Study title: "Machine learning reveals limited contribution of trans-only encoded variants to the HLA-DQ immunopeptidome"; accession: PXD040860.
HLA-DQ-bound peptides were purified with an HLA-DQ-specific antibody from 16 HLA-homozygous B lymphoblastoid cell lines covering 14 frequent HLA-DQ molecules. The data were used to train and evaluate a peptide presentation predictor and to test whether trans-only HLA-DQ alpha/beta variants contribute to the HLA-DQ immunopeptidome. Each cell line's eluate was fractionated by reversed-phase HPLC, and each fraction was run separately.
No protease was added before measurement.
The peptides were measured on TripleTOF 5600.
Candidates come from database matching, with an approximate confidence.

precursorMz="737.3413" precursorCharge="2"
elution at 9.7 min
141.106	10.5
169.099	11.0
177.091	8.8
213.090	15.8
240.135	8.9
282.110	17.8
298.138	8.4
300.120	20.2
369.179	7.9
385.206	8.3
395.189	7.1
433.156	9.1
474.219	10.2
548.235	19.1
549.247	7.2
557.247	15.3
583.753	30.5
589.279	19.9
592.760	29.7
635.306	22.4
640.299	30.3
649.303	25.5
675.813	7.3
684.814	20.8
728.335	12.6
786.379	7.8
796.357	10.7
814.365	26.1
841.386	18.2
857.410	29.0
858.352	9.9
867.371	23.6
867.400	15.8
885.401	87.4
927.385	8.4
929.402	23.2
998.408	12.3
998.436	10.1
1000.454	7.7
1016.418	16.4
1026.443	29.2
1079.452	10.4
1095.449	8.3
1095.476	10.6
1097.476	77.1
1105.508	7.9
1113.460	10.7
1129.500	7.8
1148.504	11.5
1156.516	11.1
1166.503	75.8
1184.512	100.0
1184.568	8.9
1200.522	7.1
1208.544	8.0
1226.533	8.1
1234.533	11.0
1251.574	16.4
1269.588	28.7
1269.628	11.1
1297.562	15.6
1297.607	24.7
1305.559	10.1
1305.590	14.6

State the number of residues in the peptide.
Peptide length = 15 residues.

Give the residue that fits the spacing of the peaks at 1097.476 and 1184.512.
Peak-to-peak difference 87.036; matches serine (S), residue mass 87.032.

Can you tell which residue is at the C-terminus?
Serine, symbol S.

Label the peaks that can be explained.
177.091 (y2+ +AS); 589.279 (y6+); 1105.508 (y11+); 1234.533 (y12+ +E); 1305.590 (y13+ +A); 169.099 (b2+ +AP); 240.135 (b3+ +A); 369.179 (b4+ +E); 640.299 (b6+ +DR); 885.401 (b9+ +SGT); 1097.476 (b11+ +PD); 549.247 (b11++); 1184.512 (b12+ +S); 592.760 (b12++); 1297.607 (b13+ +I); 649.303 (b13++); 684.814 (b14++ +A); 474.219 (y5-H2O+); 867.400 (b9-H2O+); 1079.452 (b11-H2O+); 1166.503 (b12-H2O+); 583.753 (b12-H2O++); 675.813 (b14-H2O++); 141.106 (a2+); 857.410 (a9+); 1156.516 (a12+); 1269.588 (a13+); 728.335 (precursor-H2O++); 213.090 (internal-PD); 282.110 (internal-PDS-H2O); 298.138 (internal-PAE); 300.120 (internal-PDS)

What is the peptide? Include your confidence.
APAEDRSGTPDSIAS (99%)